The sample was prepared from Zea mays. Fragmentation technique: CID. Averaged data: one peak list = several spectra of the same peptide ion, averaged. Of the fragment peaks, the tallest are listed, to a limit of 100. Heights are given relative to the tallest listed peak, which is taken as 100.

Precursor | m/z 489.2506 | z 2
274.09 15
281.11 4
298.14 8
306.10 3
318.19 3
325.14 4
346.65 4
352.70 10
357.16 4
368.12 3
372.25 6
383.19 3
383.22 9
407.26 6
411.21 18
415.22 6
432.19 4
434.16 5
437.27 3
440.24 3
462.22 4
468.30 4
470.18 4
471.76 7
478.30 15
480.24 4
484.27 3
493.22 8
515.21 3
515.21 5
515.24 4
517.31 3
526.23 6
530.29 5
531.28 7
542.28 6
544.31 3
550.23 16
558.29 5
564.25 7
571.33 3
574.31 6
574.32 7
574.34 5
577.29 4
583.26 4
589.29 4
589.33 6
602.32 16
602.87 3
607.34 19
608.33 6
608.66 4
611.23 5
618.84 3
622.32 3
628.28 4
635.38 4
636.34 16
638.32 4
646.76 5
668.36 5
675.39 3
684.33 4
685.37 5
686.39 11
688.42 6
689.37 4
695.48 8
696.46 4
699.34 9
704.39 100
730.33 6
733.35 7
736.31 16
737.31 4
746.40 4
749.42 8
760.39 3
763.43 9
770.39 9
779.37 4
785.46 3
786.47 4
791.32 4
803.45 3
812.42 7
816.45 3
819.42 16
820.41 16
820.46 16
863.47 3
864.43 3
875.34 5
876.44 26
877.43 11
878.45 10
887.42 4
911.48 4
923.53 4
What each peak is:
407.26 → y(3) +LFK
478.30 → y(4) +A
607.34 → y(5) +E
704.39 → y(6) +P
352.70 → y(6)++
819.42 → y(7) +D
876.44 → y(8) +G
274.09 → b(3) +TGD
684.33 → b(7)
589.33 → y(5)-H2O
686.39 → y(6)-H2O
480.24 → precursor-H2O++
298.14 → internal-PEA
411.21 → internal-PEAL
558.29 → internal-PEALF
608.33 → y(5) isotope
820.41 → y(7) isotope
877.43 → y(8) isotope
878.45 → y(8) 2nd isotope
Peptide call: TGDPEALFK
Confidence: near certain, 99%
Backbone bonds with an ion: 7 of 8 | Residues the ladder does not order: F8-K9